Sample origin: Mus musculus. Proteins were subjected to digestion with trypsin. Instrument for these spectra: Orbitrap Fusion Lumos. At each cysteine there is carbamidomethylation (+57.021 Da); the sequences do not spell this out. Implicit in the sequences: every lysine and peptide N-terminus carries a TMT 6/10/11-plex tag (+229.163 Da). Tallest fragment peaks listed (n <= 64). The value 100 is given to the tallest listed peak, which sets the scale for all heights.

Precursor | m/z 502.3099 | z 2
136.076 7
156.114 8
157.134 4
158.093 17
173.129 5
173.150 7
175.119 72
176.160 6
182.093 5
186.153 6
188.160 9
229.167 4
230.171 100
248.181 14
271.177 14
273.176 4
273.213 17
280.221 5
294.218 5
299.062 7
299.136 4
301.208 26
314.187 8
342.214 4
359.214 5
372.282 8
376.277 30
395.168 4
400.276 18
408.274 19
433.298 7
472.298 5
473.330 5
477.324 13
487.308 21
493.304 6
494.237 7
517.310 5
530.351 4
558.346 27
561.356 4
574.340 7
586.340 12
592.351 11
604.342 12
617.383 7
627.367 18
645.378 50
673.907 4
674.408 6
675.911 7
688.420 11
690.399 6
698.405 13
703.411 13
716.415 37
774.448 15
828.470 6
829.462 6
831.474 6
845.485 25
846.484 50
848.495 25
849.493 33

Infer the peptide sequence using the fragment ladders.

The uncharged mass of the precursor at m/z 502.3099 (2+) is 1002.605 Da.

Here is the y series, read from the C-terminus and starting from water plus a proton (19.018):
y1 175.119: +156.101 = R
y 517.310: +342.191 = a gap, perhaps R + W
y 604.342: +87.032 = S
y 703.411: +99.069 = V
Last y ion to whole peptide (MH+): 300.20 = A with the terminal +229.16

From the N-terminus, the b series, with one proton (1.007) as its origin:
b1 301.208: +300.201 = A with the terminal +229.16
b2 400.276: +99.068 = V
b3 487.308: +87.032 = S
b4 558.346: +71.038 = A
b5 645.378: +87.032 = S
b6 716.415: +71.037 = A
Subtracting water and the last b ion from MH+: 269.19 = a gap, perhaps L/I + R

Joining the ladders at b 716.415 and y 175.119: 113.09 = L/I

Match = AVSASALR, mass (calc.) = 1002.602 Da. The masses do not tell L from I, so that choice is not read from the ladders.

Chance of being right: 99%
Peak labels: y1-NH3 at 158.093, y1 at 175.119, intact tag at 230.171, y2-NH3 at 271.177, a1 at 273.213, b1 at 301.208, y3-NH3 at 342.214, a2 at 372.282, b2 at 400.276, b3 at 487.308, p-H2O++ at 493.304, y5 at 517.310, a4 at 530.351, b4 at 558.346, y6 at 604.342, a5 at 617.383, b5-H2O at 627.367, b5 at 645.378, a6 at 688.420, b6-H2O at 698.405, y7 at 703.411, b6 at 716.415